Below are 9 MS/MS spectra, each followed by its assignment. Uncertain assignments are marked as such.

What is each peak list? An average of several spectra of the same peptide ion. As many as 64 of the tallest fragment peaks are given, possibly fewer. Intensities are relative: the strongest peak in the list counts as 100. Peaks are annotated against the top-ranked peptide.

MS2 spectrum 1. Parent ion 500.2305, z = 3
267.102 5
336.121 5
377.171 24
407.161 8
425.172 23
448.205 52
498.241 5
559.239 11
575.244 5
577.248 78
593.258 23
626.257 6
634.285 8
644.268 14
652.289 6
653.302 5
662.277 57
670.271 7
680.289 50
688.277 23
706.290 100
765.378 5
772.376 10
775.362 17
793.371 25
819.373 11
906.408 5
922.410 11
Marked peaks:
y3 +SDR: 377.171
y4 +A: 448.205
y5 +E: 577.248
y6 +E: 706.290
y7 +L: 819.373
y8 +S: 906.408
b2 +EH: 267.102
b4 +SA: 425.172
b6 +PA: 593.258
b7 +S: 680.289
b8 +L: 793.371
b9 +E: 922.410
y5-H2O: 559.239
y6-H2O: 688.277
b3-H2O: 336.121
b4-H2O: 407.161
b6-H2O: 575.244
b7-H2O: 662.277
b8-H2O: 775.362
a7: 652.289
a8: 765.378
internal PASLE: 498.241
a7 iso1: 653.302
Likeliest peptide: EHSAPASLEEASDR
Confidence: 99%
Formula: C60H95N19O26
Bonds covered: 8 of 13

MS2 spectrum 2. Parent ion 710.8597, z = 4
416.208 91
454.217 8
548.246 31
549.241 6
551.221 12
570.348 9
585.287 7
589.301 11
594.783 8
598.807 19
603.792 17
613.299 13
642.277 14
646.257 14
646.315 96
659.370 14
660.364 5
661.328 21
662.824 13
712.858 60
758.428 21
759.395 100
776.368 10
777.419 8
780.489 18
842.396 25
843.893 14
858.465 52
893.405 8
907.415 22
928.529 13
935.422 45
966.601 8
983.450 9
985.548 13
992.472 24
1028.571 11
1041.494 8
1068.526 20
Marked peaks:
y4: 416.208
y6 +VM: 646.315
y7 +I: 759.395
y8 +V: 858.465
y10 +GL: 1028.571
b7: 777.419
b13++: 712.858
b16++ +SGD: 842.396
b18++ +EG: 935.422
b20++ +LV: 1041.494
b6-NH3: 661.328
b11-H2O++: 603.792
b15-NH3++: 776.368
b19-NH3++: 983.450
Likeliest peptide: ESKPVHVSC(cam)SIVTSGDEGLVIVMPDGK
Confidence: 90%
Formula: C121H202N32O42S2
Bonds covered: 9 of 26

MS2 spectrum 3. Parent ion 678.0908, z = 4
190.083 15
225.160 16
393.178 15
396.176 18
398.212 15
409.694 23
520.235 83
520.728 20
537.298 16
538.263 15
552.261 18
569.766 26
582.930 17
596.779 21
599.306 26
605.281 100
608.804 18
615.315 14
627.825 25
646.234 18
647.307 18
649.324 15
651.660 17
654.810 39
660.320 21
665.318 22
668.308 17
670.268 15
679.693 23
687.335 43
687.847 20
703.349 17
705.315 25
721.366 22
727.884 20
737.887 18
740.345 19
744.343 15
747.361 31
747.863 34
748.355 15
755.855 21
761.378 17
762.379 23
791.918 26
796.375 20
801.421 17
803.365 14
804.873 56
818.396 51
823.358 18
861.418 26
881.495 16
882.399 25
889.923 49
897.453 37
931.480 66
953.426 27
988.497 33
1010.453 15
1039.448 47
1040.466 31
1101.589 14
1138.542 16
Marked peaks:
y4: 398.212
y7 +SHV: 721.366
y10 +SAC(cam): 1039.448
y10++: 520.235
y11 +V: 1138.542
y11++: 569.766
y12++ +A: 605.281
y13++ +V: 654.810
y15++ +GQ: 747.361
y16++ +D: 804.873
y17++ +L: 861.418
y18++ +G: 889.923
b6: 761.378
b7 +G: 818.396
b7++: 409.694
b8 +L: 931.480
b9 +G: 988.497
b10 +L: 1101.589
b11++ +D: 608.804
y7-H2O: 703.349
y12-NH3++: 596.779
y16-NH3++: 796.375
b6-NH3: 744.343
y10++ iso1: 520.728
y15++ iso1: 747.863
y15++ iso2: 748.355
y10 iso1: 1040.466
Likeliest peptide: FKEEINGLGLDGQVAVSAC(cam)SHVGGHK
Confidence: 90%
Formula: C116H185N35O38S
Bonds covered: 12 of 25

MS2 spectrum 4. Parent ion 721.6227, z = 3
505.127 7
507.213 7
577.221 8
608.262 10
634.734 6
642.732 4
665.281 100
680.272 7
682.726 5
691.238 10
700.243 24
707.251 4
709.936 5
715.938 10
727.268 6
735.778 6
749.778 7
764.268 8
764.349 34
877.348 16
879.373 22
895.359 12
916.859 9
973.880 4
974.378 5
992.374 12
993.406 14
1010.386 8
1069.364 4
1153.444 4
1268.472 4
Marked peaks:
y4: 507.213
y5 +T: 608.262
y6 +G: 665.281
y7 +V: 764.349
y8 +D: 879.373
y9 +N: 993.406
y10 +C(cam): 1153.444
y10++: 577.221
y11 +D: 1268.472
y11++: 634.734
y16++: 916.859
y17++ +N: 973.880
b8: 895.359
b9 +D: 1010.386
b11++ +C(cam)N: 642.732
b12++ +D: 700.243
b13++ +V: 749.778
b6-H2O: 707.251
b7-H2O: 764.268
b8-H2O: 877.348
b9-H2O: 992.374
b12-H2O++: 691.238
p-NH3+++: 715.938
internal DC(cam)ND: 505.127
internal PHC(cam)GID: 680.272
y17++ iso1: 974.378
Likeliest peptide: ESNPHC(cam)GIDC(cam)NDVGTNDMK
Confidence: 99%
Formula: C83H131N27O35S3
Bonds covered: 10 of 18

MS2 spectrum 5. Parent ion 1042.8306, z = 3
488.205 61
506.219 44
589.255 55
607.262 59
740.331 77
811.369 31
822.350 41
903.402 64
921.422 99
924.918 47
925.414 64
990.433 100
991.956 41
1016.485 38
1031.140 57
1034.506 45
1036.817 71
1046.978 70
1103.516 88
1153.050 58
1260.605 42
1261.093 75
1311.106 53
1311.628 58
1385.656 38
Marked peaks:
y6: 740.331
y7 +A: 811.369
y17++: 924.918
y18++ +M: 990.433
y19++ +I: 1046.978
y20++ +I: 1103.516
y21++ +V: 1153.050
y23++ +SQ: 1260.605
y24++ +T: 1311.106
b5: 506.219
b6 +T: 607.262
b8 +SQ: 822.350
b9 +V: 921.422
b10 +I: 1034.506
b5-H2O: 488.205
b6-H2O: 589.255
b9-H2O: 903.402
b10-H2O: 1016.485
p-H2O+++: 1036.817
y17++ iso1: 925.414
y23++ iso1: 1261.093
y24++ iso1: 1311.628
Likeliest peptide: EAASFTSQVIIMNHPGQIGNGYAPVLDC(cam)H
Confidence: 90%
Formula: C136H208N38O43S2
Bonds covered: 9 of 28

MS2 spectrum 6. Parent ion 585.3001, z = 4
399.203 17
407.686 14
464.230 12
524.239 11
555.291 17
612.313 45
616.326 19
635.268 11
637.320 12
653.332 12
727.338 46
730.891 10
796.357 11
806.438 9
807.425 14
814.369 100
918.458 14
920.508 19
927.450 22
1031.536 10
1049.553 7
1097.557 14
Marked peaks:
y3 +HSR: 399.203
y5 +GV: 555.291
y6 +G: 612.313
y7 +D: 727.338
y8 +S: 814.369
y8++: 407.686
y9 +L: 927.450
y9++: 464.230
y11 +GL: 1097.557
y14++ +HLI: 730.891
y8-H2O: 796.357
Likeliest peptide: ESFENGTLHLIGLLSDGGVHSR
Confidence: 90%
Formula: C101H160N30O34
Bonds covered: 8 of 21

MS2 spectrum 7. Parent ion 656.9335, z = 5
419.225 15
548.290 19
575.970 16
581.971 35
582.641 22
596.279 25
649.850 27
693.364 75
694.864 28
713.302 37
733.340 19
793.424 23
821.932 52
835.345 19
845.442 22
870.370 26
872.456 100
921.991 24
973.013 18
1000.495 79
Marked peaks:
y5: 596.279
y6 +H: 733.340
y9 +PGL: 1000.495
y12++ +GLK: 649.850
y13++ +S: 693.364
y15++ +SI: 793.424
y16++ +G: 821.932
y16+++: 548.290
y17++ +T: 872.456
y17+++: 581.971
y18++ +V: 921.991
b4: 419.225
Likeliest peptide: GTIFFSQEGDGPTTVTGSISGLKPGLHGFHVH
Confidence: 90%
Formula: C148H222N40O45
Bonds covered: 10 of 31

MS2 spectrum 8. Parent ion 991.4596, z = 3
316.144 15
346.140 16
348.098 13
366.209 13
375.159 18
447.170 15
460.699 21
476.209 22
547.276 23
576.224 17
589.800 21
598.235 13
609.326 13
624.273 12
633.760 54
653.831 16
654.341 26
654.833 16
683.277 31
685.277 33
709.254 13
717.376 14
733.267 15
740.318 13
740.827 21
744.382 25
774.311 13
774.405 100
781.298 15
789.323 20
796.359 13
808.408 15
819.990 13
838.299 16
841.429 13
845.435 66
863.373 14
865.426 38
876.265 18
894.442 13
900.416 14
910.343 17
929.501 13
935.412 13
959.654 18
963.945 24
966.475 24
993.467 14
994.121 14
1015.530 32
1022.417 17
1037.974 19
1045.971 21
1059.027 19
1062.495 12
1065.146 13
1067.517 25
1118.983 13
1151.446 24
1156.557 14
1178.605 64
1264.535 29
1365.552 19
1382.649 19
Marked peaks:
y5: 547.276
y7 +AV: 717.376
y8 +G: 774.405
y9 +A: 845.435
y11 +GL: 1015.530
y12 +Y: 1178.605
y12++: 589.800
y13++ +Q: 653.831
b6: 709.254
b7 +E: 838.299
b9 +AI: 1022.417
b10 +E: 1151.446
b11 +L: 1264.535
y21-H2O++: 1059.027
b3-H2O: 346.140
b5-H2O: 576.224
y13++ iso1: 654.341
y13++ iso2: 654.833
Likeliest peptide: EFSTEDEAIELAN(deam)DTQYGLAGAVISGDR
Confidence: 70%
Competing matches: EFSTEDEAIELANDTQ(deam)YGLAGAVISGDR, probability 20%
The site of the modification is ambiguous.

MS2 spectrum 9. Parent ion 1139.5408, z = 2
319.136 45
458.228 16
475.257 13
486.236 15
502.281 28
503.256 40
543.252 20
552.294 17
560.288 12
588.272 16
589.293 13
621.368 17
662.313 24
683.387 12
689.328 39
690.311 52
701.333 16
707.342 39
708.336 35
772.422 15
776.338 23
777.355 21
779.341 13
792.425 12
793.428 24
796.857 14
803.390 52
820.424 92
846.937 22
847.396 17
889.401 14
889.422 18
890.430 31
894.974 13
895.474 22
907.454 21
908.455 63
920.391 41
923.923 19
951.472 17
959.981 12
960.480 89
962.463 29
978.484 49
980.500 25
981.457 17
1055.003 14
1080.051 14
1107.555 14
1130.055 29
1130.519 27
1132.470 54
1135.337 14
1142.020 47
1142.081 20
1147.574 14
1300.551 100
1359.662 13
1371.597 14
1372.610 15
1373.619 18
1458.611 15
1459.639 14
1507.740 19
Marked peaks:
y4: 502.281
y5 +C(cam): 662.313
y7 +GG: 776.338
y9 +GS: 920.391
y11 +PD: 1132.470
y13 +PA: 1300.551
y14 +A: 1371.597
y15 +S: 1458.611
y19++: 923.923
b3 +GNF: 319.136
b5 +LA: 503.256
b6 +G: 560.288
b7 +F: 707.342
b8 +L: 820.424
b9 +S: 907.454
b10 +A: 978.484
y16-H2O++: 777.355
b5-NH3: 486.236
b6-NH3: 543.252
b7-H2O: 689.328
b7-NH3: 690.311
b8-NH3: 803.390
b9-H2O: 889.422
b9-NH3: 890.430
b10-H2O: 960.480
a5: 475.257
a8: 792.425
p-H2O++: 1130.519
b7 iso1: 708.336
y14 iso1: 1372.610
y14 iso2: 1373.619
Likeliest peptide: GNFLAGFLSAPAPDGSGGC(cam)PVMR
Confidence: 99%
Formula: C99H152N28O30S2
Bonds covered: 13 of 22

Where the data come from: The sample originates from Zea mays. Fragmented by CID.